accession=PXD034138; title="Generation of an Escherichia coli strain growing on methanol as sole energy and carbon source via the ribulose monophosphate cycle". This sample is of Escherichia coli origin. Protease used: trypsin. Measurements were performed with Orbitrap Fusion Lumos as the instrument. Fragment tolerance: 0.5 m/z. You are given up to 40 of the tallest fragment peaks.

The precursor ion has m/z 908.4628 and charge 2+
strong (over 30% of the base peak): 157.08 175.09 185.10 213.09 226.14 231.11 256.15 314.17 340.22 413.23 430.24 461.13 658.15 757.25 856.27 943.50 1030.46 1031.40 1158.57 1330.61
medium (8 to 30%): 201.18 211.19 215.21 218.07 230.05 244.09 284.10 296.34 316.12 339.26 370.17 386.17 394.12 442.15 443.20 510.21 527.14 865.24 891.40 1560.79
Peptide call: [Carbamyl]-IVTEGDKSSVVNNPTGR (strong)
Chemical formula: C74H126N24O29 | Precursor error: -0.7 ppm | Explained intensity: 55% | Backbone bonds with an ion: 10 of 16 | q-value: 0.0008 | Protein: Stationary-phase-induced ribosome-associated protein (sra, P68193) | Organism: Escherichia coli | Observed mass: 1814.911 Da
Assignments: y1+ 175.09; y4+ 430.24; y7+ 757.25; y8+ 856.27; y9+ 943.50; y10+ 1030.46; y11+ 1158.57; y13+ 1330.61; y15+ 1560.79; b1+ 157.08; b2+ 256.15; y3-NH3+ 316.12; y5-NH3+ 527.14; b3-H2O+ 339.26; b6+ or y6+ 658.15; y10+ M+1 1031.40